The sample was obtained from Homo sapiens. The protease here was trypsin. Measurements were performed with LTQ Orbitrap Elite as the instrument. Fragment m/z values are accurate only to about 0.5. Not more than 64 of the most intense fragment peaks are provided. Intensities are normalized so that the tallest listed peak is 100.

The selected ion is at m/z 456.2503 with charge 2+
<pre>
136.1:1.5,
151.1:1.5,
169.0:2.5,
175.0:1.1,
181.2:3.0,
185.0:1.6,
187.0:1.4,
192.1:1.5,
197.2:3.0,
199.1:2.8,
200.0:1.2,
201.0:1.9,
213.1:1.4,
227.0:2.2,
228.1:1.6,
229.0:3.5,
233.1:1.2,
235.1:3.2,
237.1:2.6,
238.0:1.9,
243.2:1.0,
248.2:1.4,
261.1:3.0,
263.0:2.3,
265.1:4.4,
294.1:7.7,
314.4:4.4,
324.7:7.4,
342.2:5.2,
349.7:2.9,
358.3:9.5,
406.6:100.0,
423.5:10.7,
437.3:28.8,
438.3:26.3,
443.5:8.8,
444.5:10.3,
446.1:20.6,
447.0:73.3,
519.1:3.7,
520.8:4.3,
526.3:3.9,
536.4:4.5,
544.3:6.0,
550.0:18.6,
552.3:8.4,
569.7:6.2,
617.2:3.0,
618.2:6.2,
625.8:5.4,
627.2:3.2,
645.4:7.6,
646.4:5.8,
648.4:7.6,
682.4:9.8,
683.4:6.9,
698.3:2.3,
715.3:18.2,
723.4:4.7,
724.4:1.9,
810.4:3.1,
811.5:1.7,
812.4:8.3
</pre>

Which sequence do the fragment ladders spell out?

Precursor (2+) at m/z 456.2503: neutral mass 910.486 Da.

The y series goes from the C-terminus, and its starting value is water plus a proton (19.018):
y 181.2: +162.2 = a stretch of undetermined residues
y 294.1: +112.9 = L/I
y 552.3: +258.2 = maybe E + E
y 715.3: +163.0 = Y
y 812.4: +97.1 = P
What remains between the final y ion and the whole peptide (MH+)? 99.1 = V

b series from the N-terminal end, starting value H+ (1.007):
b2 197.2: +196.2 = a gap that could be P + V
b 618.2: +421.0 = a stretch of undetermined residues
End of the b ladder to MH+ - H2O: 275.3 = a gap that could be F + K/Q, or K/Q + M(+15.99)

Sequence with mass gaps: VPY{258.2}L{162.2}. Mass does not tell L from I, so L stands for either.

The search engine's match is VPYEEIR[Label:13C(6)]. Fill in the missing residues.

EE accounts for the 258.2 gap (calc. 258.085).
R[Label:13C(6)] accounts for the 162.2 gap (calc. 162.121).
Whole peptide: calculated 910.486 Da, measured 910.486.

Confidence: 0.99
Peak assignments:
y1: 181.2
y2: 294.1
y4: 552.3
y5: 715.3
y5^2: 358.3
y6: 812.4
y6^2: 406.6
b2: 197.2
b5: 618.2
y5-NH3: 698.3
b3-H2O: 342.2
a2: 169.0
p-H2O^2: 447.0
imm(Y): 136.1